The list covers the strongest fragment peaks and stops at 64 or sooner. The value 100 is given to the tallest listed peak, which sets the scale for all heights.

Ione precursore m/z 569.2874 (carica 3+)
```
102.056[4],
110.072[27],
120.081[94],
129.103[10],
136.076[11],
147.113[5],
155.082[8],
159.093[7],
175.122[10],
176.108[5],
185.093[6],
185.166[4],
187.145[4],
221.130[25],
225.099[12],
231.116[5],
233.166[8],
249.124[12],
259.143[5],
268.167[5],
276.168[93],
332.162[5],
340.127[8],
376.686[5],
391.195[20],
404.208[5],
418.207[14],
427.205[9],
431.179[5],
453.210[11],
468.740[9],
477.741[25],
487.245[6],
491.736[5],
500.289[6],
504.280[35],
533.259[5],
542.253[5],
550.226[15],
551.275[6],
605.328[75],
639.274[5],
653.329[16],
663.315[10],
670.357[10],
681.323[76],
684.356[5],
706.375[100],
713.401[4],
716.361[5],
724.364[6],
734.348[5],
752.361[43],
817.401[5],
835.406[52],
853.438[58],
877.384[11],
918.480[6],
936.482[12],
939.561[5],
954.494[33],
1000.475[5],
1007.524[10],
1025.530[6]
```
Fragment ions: 175.12 y1 +R | 276.17 y2 +T | 391.20 y3 +D | 504.28 y4 +L | 605.33 y5 +T | 706.38 y6 +T | 853.44 y7 +F | 954.49 y8 +T | 1025.53 y9 +A | 225.10 b2 +HS | 340.13 b3 +D | 453.21 b4 +I | 681.32 b6 +DI | 752.36 b7 +A | 376.69 b7²⁺ | 427.21 b8²⁺ +T | 1000.48 b9 +F | 259.14 y2-NH3 | 936.48 y8-H2O | 468.74 y8-H2O²⁺ | 1007.52 y9-H2O | 550.23 b5-H2O | 663.32 b6-H2O | 332.16 b6-H2O²⁺ | 734.35 b7-H2O | 835.41 b8-H2O | 418.21 b8-H2O²⁺ | 491.74 b9-H2O²⁺ | 653.33 a6 | 724.36 a7 | 221.13 int TF-CO | 249.12 int TF | 431.18 int SDID | 110.07 Imm-H | 120.08 Imm-F
Suggested sequence: HSDIDIATFTTLDTR (confident)
Modified residues: none
Formula: C73H116N20O27
Monoisotopic mass: 1704.8319 Da
Precursor error: +5.0 ppm
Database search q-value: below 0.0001
Observed mass: 1704.840 Da
Order taken from the database: H1-S2, D5-I6

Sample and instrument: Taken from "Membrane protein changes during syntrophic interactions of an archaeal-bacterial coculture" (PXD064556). The study's record names Nitratidesulfovibrio vulgaris str. Hildenborough and Methanococcus maripaludis S2. Recorded for this sample: material: whole cells; medium: CCMA medium, anaerobic, 37 °C; time: stationary phase. Proteolysis was carried out with trypsin. Acquired on Orbitrap Exploris 480 with HCD.